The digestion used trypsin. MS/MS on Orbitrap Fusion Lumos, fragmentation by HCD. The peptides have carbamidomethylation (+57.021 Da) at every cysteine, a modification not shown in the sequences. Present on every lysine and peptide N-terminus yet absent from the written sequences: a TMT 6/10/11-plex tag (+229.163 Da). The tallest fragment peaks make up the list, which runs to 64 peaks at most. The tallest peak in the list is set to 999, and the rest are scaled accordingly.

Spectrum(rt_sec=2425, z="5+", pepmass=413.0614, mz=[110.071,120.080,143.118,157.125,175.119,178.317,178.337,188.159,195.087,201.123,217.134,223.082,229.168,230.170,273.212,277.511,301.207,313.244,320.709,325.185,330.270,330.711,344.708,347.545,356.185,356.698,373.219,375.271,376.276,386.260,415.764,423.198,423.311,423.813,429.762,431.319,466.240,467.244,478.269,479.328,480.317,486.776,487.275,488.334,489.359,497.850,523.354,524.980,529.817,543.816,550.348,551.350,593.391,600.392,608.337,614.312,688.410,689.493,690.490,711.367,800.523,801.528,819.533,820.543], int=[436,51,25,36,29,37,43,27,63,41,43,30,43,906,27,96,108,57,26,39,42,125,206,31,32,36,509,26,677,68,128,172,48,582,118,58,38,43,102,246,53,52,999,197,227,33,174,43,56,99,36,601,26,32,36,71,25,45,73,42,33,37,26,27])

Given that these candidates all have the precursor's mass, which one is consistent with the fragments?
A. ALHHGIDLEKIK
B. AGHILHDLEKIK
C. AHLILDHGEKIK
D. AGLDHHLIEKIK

A = ALHHGIDLEKIK.

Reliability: 99%
What each peak is: y1 376.28, y2 489.36, y3(2+) 423.81, y4(2+) 488.33, b1 301.21, b3 551.35, b4 688.41, b4(2+) 344.71, b5(2+) 373.22, b6(2+) 429.76, b7(2+) 487.28, b7(3+) 325.19, b8(2+) 543.82, b9(2+) 608.34, b10(3+) 524.98, y4-H2O(2+) 479.33, b7-H2O(2+) 478.27, a1 273.21, a3 523.35, int HG 195.09, int HGID 423.20, int LEK 600.39, imm. H 110.07, tag ion 230.17